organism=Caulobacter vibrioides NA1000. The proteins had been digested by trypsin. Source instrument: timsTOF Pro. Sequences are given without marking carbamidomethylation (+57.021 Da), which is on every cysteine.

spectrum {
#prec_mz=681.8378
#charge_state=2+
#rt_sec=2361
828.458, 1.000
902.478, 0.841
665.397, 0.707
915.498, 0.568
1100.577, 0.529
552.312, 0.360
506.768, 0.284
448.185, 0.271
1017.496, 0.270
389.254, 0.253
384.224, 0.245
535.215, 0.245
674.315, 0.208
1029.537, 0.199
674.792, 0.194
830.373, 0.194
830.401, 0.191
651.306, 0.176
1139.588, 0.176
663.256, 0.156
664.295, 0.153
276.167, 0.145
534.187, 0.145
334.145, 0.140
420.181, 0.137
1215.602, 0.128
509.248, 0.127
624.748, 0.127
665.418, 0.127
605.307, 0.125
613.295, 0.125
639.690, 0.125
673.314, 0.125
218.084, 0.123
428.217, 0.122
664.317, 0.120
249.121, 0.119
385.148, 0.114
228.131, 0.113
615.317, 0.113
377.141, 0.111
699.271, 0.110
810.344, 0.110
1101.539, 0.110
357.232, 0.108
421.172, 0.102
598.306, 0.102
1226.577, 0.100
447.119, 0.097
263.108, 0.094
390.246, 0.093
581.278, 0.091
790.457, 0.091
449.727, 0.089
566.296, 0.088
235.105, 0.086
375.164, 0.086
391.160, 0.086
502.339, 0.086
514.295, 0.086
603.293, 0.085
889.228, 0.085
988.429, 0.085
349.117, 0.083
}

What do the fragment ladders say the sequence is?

Precursor m/z = 681.8378, charge = 2+, neutral mass = 1361.661 Da.

y ions, from the C-terminus, starting at water plus a proton (19.018):
y2 276.167: +257.149 = a gap, perhaps E + K, or R + T
y3 389.254: +113.087 = L/I
y4 552.312: +163.058 = Y
y5 665.397: +113.085 = L/I
y6 828.458: +163.061 = Y
y7 915.498: +87.040 = S
y8 1029.537: +114.039 = N
y9 1100.577: +71.040 = A
y10 1215.602: +115.025 = D
Difference between MH+ and the last y ion: 147.07 = F

b fragments, read from the N-terminus, starting with one proton (1.007):
b? 334.145: +333.138 = a gap, perhaps F + W
b? 448.185: +114.040 = N
b? 535.215: +87.030 = S

These steps get as far as FDANSYLYL<257.149>, leaving the gaps open. I and L are not distinguished.

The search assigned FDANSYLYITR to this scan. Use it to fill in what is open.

257.149: TR, 257.149 by calculation
The peptide's calculated mass is 1361.662 Da.

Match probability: 99%
Assignments: 276.167 -> y2, 389.254 -> y3, 552.312 -> y4, 665.397 -> y5, 828.458 -> y6, 915.498 -> y7, 1029.537 -> y8, 1100.577 -> y9, 1215.602 -> y10, 334.145 -> b3, 448.185 -> b4, 535.215 -> b5, 506.768 -> y8-NH3 2+, 235.105 -> a2, 673.314 -> prec-NH3 2+